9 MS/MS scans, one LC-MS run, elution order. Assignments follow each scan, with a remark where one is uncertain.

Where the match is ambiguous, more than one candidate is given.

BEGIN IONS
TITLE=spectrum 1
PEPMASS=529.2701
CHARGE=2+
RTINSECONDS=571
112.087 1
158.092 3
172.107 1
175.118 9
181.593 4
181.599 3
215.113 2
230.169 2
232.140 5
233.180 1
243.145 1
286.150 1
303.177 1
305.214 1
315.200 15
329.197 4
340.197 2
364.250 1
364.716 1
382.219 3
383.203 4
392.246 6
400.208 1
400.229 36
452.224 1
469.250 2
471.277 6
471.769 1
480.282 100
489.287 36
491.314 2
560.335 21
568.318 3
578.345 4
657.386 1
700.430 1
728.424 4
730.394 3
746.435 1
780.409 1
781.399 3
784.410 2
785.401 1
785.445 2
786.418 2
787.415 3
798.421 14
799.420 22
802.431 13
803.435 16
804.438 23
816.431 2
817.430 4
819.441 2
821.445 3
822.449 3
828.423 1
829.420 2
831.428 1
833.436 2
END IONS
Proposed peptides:
  (tmtpro)-SVS(ph)PAGR (confident)
Chemical formula: C35[13C]7H74N11[15N]2O16P | Species: Mus musculus
Fragment annotation:
480.282 precursor-98^2
400.229 y4
560.335 b3-98
175.118 y1
392.246 b1
232.140 y2
728.424 b5-98
383.203 y4-17
382.219 y4-18
158.092 y1-17
568.318 y6-98
785.445 b6-98
215.113 y2-17
491.314 b2
469.250 y5-98
364.250 a1
303.177 y3
286.150 y3-17
305.214 intact tag
112.087 Imm-R-17
657.386 b4-98

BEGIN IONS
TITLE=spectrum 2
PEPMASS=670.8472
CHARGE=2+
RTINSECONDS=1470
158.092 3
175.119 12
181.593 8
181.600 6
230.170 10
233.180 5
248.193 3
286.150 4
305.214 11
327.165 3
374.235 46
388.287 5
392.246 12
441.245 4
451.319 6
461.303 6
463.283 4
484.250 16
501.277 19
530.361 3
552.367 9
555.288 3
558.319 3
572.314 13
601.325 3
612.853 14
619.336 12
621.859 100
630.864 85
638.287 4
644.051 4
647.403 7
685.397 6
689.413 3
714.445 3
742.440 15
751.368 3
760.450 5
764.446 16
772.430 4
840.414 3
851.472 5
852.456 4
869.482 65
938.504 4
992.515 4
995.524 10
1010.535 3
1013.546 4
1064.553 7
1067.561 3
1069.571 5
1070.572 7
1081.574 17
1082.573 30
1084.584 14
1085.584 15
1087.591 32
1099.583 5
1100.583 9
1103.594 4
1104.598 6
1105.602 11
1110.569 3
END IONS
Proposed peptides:
  (tmtpro)-S(ph)PSLAPTQR (confident)
Chemical formula: C48[13C]7H95N14[15N]2O20P | Species: Mus musculus
Fragment annotation:
621.859 precursor-98^2
869.482 y8
501.277 y4
484.250 y4-17
742.440 b5-98
572.314 y5
175.119 y1
305.214 intact tag
685.397 y6
851.472 y8-18
286.150 y2-17
638.287 b3-18
852.456 y8-17
772.430 y7
327.165 int. PTQ
840.414 b5
751.368 b4-18
555.288 y5-17
158.092 y1-17
558.319 b3-98

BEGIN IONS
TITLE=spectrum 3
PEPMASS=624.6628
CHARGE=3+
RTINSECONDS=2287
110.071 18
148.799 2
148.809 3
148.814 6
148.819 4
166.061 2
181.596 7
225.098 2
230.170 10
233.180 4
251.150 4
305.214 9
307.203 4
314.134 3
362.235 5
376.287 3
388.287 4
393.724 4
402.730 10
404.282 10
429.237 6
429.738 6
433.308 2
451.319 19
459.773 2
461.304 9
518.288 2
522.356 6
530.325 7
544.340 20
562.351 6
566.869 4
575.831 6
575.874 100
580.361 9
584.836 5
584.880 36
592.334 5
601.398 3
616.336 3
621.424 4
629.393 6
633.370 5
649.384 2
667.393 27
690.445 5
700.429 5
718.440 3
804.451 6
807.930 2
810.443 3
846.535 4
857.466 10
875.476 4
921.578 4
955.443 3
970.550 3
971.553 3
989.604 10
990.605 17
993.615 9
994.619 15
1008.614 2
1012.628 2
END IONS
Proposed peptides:
  (tmtpro)-VGT(ph)PTDIHSEK(tmtpro) (probable)
  (tmtpro)-VGTPT(ph)DIHSEK(tmtpro) (unlikely)
Chemical formula: C66[13C]14H133N16[15N]4O28P | Species: Mus musculus
Fragment annotation under the best match:
667.393 y3
544.340 b3-98
451.319 y1
110.071 Imm-H
404.282 b1
857.466 b6-98
402.730 y4^2
580.361 y2
305.214 intact tag
461.304 b2
804.451 y4
562.351 y2-18
393.724 y4-18^2
376.287 a1
314.134 int. PTD
955.443 b6
970.550 b7-98
649.384 y3-18
433.308 a2

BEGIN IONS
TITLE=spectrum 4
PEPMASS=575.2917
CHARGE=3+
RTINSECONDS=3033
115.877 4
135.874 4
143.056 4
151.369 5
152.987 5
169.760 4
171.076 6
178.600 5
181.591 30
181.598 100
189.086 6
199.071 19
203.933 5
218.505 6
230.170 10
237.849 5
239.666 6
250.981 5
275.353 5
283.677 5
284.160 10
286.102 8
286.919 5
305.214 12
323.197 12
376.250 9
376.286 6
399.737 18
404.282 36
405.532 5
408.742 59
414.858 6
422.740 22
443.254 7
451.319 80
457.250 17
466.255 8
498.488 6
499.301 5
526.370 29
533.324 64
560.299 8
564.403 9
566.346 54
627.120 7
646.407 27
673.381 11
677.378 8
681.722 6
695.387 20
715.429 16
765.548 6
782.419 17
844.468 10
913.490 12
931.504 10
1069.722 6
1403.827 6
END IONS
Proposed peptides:
  (tmtpro)-VEDT(ph)ISEDK(tmtpro) (confident)
Chemical formula: C58[13C]14H121N12[15N]4O29P | Species: Mus musculus
Fragment annotation:
451.319 y1
533.324 b2
566.346 y2
404.282 b1
695.387 y3
782.419 y4
305.214 intact tag
931.504 b6-98
844.468 b5-98
677.378 y3-18
376.286 a1
283.677 y2^2

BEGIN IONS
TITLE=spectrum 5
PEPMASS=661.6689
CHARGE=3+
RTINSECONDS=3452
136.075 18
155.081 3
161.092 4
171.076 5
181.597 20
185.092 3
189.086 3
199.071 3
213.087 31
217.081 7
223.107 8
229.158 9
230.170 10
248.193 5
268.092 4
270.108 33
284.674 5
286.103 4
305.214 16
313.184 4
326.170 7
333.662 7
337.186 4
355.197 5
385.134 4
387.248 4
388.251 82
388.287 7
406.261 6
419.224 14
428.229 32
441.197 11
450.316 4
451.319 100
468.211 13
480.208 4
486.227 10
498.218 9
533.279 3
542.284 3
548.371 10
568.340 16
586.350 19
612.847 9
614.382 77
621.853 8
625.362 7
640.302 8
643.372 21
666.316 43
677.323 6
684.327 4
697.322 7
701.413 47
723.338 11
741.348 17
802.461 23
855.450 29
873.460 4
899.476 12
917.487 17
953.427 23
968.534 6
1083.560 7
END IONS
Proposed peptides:
  (tmtpro)-T(ph)PTGPDLDTSYK(tmtpro) (confident)
Chemical formula: C72[13C]14H138N15[15N]4O31P | Species: Mus musculus
Fragment annotation:
451.319 y1
614.382 y2
701.413 y3
666.316 b3-18
270.108 int. GPD
213.087 int. PD
855.450 b6-98
953.427 b6
802.461 y4
643.372 b4-98
586.350 b3-98
136.075 Imm-Y
741.348 b4
917.487 y5
305.214 intact tag
468.211 int. PTGPD
899.476 y5-18
723.338 b4-18
441.197 int. PDLD
486.227 b1
1083.560 b8-98
326.170 int. PDL
217.081 int. DT
968.534 b7-98
171.076 int. TS-18
684.327 b3
161.092 int. TS-28
189.086 int. TS
155.081 int. GP
199.071 int. DT-18
185.092 int. PD-28

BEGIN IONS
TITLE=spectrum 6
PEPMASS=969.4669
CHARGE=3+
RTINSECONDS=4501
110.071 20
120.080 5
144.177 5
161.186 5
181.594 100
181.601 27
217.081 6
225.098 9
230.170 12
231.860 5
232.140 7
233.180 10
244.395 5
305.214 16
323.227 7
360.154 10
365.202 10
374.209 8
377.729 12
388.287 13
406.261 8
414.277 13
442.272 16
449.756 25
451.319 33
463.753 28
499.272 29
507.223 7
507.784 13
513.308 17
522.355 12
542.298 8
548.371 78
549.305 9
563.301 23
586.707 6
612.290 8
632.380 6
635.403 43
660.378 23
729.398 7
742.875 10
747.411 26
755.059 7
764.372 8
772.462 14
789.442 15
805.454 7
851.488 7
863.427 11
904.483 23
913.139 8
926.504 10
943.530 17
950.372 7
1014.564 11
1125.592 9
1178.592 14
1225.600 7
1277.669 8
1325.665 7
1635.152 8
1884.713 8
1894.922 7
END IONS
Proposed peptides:
  (tmtpro)-HAFSPVAS(ph)VES(ph)ASGETLHSPK(tmtpro) (possible)
  (tmtpro)-HAFSPVAS(ph)VESAS(ph)GETLHSPK(tmtpro) (unlikely)
  (tmtpro)-HAFSPVAS(ph)VESASGET(ph)LHSPK(tmtpro) (unlikely)
Species: Mus musculus
Fragment annotation under the best match:
548.371 y2
635.403 y3
451.319 y1
747.411 b4
660.378 b3
110.071 Imm-H
513.308 b2
943.530 b6
305.214 intact tag
442.272 b1
772.462 y4
507.784 b7^2
414.277 a1
377.729 y4-18^2
863.427 y13^2
1014.564 b7
365.202 b4-18^2
225.098 int. HS
542.298 b8-98^2
374.209 b4^2
729.398 b4-18
632.380 a3
120.080 Imm-F

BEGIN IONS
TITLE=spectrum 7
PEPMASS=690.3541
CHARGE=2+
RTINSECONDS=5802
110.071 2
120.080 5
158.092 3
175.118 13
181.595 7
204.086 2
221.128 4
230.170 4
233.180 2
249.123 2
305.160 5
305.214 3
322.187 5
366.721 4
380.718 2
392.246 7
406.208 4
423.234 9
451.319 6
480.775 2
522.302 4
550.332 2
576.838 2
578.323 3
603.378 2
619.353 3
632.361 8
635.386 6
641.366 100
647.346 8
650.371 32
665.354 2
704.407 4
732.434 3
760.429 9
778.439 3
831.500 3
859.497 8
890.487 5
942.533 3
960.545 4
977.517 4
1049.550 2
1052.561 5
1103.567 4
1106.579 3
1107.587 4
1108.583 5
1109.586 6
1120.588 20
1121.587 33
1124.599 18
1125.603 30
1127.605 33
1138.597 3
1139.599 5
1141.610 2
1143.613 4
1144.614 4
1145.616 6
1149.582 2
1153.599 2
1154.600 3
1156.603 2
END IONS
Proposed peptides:
  (tmtpro)-SWS(ph)LVTFR (confident)
Chemical formula: C55[13C]7H96N13[15N]2O18P | Species: Mus musculus
Fragment annotation:
641.366 precursor-98^2
175.118 y1
760.429 b4-98
423.234 y3
859.497 b5-98
647.346 b3-98
392.246 b1
635.386 y5
305.160 y2-17
890.487 y7-98
322.187 y2
120.080 Imm-F
704.407 y6-98
960.545 b6-98
522.302 y4
406.208 y3-17
221.128 int. TF-28
305.214 intact tag
158.092 y1-17
578.323 b2
249.123 int. TF
550.332 a2

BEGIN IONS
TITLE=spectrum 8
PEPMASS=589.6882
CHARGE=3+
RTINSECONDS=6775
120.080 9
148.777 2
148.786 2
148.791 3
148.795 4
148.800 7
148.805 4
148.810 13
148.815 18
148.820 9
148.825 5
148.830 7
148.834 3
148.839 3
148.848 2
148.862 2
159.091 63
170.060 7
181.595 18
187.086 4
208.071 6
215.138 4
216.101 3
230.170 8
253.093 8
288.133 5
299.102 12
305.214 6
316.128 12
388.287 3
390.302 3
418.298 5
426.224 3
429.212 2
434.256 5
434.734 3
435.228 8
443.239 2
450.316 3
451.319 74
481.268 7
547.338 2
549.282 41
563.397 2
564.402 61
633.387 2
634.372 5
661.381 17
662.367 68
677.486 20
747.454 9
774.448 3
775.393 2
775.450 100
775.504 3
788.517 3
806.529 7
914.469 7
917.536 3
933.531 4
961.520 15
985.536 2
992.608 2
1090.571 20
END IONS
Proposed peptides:
  (tmtpro)-EDLIWEILK(tmtpro) (confident)
Chemical formula: C71[13C]14H137N13[15N]4O22 | Species: Mus musculus
Fragment annotation:
775.450 b4
451.319 y1
662.367 b3
159.091 Imm-W
564.402 y2
549.282 b2
677.486 y3
1090.571 b6
961.520 b5
316.128 int. WE
747.454 a4
806.529 y4
305.214 intact tag
634.372 a3
288.133 int. WE-28
434.256 b1
933.531 a5
788.517 y4-18
429.212 int. IWE
992.608 y5

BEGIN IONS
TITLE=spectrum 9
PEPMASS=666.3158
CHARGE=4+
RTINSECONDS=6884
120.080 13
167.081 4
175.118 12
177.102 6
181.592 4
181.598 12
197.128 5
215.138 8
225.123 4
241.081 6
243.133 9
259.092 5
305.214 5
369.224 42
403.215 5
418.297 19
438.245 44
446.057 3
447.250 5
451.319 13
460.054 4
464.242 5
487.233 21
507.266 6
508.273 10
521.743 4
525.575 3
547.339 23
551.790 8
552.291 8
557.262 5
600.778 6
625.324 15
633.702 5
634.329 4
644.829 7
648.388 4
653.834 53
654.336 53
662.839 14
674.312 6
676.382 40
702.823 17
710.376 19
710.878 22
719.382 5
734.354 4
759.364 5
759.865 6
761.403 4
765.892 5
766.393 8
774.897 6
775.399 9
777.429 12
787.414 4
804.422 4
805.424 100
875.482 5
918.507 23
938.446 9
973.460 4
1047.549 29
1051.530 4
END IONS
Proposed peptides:
  (tmtpro)-LEEELELGFSAS(ph)PPSRS(ph)PPR (possible)
  (tmtpro)-LEEELELGFSAS(ph)PPS(ph)RSPPR (possible)
Species: Mus musculus
Fragment annotation under the best match:
805.424 b4
438.245 y4-98
369.224 y3
676.382 b3
1047.549 b6
918.507 b5
547.339 b2
487.233 y8^2
418.297 b1
702.823 y13-98^2
120.080 Imm-F
175.118 y1
777.429 a4
243.133 int. EL
215.138 int. EL-28
241.081 int. EE-18
674.312 y5-18
600.778 y11-98^2
759.865 y14-98^2 iso1
875.482 y8-98
259.092 int. EE
557.262 y10-98^2
305.214 intact tag
759.364 y14-98^2
648.388 a3
225.123 int. EL-18
787.414 b4-18
521.743 y9-98^2
973.460 y8

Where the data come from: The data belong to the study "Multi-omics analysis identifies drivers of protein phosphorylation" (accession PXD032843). Sample source (organism): Mus musculus. Experimental condition: strain: Collaborative Cross strains (mixed in multiplex); material: heart; treatment: fasted 6 hours; extract: Fe-NTA phosphopeptide enrichment; multiplexed samples: male and female mice of 58 Collaborative Cross strains plus pooled reference. The peptides result from digestion with trypsin. MS/MS fragmentation: HCD.